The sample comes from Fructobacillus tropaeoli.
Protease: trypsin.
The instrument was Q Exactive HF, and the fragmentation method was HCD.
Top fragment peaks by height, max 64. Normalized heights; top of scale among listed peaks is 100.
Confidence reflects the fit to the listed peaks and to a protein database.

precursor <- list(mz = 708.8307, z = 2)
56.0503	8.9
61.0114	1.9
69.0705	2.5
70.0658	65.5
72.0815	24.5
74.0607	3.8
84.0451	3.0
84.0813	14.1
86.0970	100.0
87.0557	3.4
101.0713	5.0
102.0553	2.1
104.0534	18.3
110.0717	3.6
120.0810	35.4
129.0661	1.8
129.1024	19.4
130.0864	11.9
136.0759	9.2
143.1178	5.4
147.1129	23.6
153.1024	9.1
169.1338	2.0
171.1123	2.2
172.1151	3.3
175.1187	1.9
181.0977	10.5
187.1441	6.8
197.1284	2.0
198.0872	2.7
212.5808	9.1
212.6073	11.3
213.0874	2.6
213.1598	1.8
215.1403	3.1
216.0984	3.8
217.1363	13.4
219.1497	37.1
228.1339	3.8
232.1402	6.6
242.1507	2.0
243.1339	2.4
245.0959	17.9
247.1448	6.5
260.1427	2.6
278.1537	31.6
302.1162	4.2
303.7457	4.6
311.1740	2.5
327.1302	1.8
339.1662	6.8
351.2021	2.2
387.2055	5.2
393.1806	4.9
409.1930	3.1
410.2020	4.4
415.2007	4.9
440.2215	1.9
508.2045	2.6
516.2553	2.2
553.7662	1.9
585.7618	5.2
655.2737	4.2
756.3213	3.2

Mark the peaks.
y1 +K at 147.1129, y2 +M at 278.1537, y3 +D at 393.1806, y4 +D at 508.2045, y5 +F at 655.2737, y6 +T at 756.3213, y10++ at 585.7618, b2 +FV at 247.1448, y1-H2O at 129.1024, y1-NH3 at 130.0864, y2-H2O at 260.1427, y10-CH4SO++ at 553.7662, a2 at 219.1497, GL-CO internal at 143.1178, VP-CO internal at 169.1338, GL internal at 171.1123, LT-CO internal at 187.1441, VP internal at 197.1284, LT internal at 215.1403, PM[Oxidation] internal at 245.0959, PM[Oxidation]G internal at 302.1162, PM[Oxidation]GL internal at 415.2007, immonium P at 70.0658, immonium V at 72.0815, immonium T at 74.0607, immonium K-NH3 at 84.0813, immonium L/I at 86.0970, immonium M at 104.0534, immonium F at 120.0810

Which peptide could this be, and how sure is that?
FVPM[Oxidation]GLTFDDMK (very strong, 99%)

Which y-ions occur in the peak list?
y1, y2, y3, y4, y5, y6 and y10.

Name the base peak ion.
The peak at m/z 86.0970 is the ion immonium L/I, which here means the immonium ion of leucine or isoleucine.